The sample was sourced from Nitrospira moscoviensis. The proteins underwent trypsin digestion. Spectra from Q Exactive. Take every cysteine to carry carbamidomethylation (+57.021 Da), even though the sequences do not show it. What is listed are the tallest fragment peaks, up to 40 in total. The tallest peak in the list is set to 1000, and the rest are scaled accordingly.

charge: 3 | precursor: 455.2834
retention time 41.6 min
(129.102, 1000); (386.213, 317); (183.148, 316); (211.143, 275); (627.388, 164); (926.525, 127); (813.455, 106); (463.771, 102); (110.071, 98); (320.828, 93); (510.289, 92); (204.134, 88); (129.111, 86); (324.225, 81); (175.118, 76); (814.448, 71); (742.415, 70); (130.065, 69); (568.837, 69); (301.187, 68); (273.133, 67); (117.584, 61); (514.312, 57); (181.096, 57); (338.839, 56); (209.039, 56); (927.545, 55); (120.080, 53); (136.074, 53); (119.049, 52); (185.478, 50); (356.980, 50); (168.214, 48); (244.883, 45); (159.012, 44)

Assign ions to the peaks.
386.213 [y4], 211.143 [b2-NH3], 627.388 [y6], 926.525 [y9], 813.455 [y8], 463.771 [y9^2], 510.289 [int. PLLAD], 324.225 [int. PLL], 175.118 [y1], 742.415 [y7], 568.837 [y11^2], 514.312 [y5]

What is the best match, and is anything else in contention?
KVPLLADLKPGGR
Confidence in the match: firm

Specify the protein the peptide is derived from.
Dihydroxy-acid dehydratase (ilvD, A0A0K2GGT9), residues 302 to 314.